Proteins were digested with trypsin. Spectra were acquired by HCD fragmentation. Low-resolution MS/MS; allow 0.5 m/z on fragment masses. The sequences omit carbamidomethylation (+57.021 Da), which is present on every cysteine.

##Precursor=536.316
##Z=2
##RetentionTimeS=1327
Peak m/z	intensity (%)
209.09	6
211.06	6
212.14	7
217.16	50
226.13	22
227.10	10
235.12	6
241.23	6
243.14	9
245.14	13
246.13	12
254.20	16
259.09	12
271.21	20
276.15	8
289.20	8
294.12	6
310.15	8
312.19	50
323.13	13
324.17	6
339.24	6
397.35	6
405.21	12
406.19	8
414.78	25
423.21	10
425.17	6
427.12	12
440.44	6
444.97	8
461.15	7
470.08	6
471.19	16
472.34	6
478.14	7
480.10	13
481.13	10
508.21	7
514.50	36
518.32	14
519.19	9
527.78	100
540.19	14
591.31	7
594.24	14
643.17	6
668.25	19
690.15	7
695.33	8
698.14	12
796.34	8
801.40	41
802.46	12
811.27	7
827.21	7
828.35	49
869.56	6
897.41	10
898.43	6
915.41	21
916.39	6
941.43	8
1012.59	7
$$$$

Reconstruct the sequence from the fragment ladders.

Precursor at m/z 536.316 and 2+, hence neutral mass 1070.617 Da.

The y-ion series, read from the C-terminus, with a start of 19.018 (water plus a proton):
y2 276.15: +257.13 = a gap that may be A + W, or C(+57.02) + P, or E + K/Q, or R + T (this step gives no order)
y4 478.14: +201.99 = a gap that may be A + M, or D + S, or T + T (this step gives no order)
y5 591.31: +113.17 = L/I
y7 801.40: +210.09 = a gap that may be L/I + P (this step gives no order)
y8 915.41: +114.01 = N
Taking the last y ion from MH+ leaves 156.21 = R

b series, N-terminal residue first, counted from a proton (1.007):
b2 271.21: +270.20 = a gap that may be N + R (this step gives no order)
b? 594.24: +323.03 = a gap that may be C(+57.02) + Y, or H + W (this step gives no order)
b? 695.33: +101.09 = T
b? 796.34: +101.01 = T
b? 897.41: +101.07 = T
End of the b ladder to MH+ - H2O: 156.20 = R

What the steps support is RN<gap 210.09>LTTTR; they leave the rest open. Leu and Ile weigh the same, so both are written L.

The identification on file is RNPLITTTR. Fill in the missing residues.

210.09: PL, 210.137 by calculation
Calculated mass 1070.620 Da; observed 1070.617 Da.

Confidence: 99%
Labelled peaks: y2 +TR at 276.15 | y4 +TT at 478.14 | y5 +I at 591.31 | y7 +PL at 801.40 | y8 +N at 915.41 | b2 +RN at 271.21 | b5 +PLI at 594.24 | b6 +T at 695.33 | b7 +T at 796.34 | b8 +T at 897.41 | y2-NH3 at 259.09 | y4-NH3 at 461.15 | b2-NH3 at 254.20 | a2 at 243.14 | y7 iso1 at 802.46 | y8 iso1 at 916.39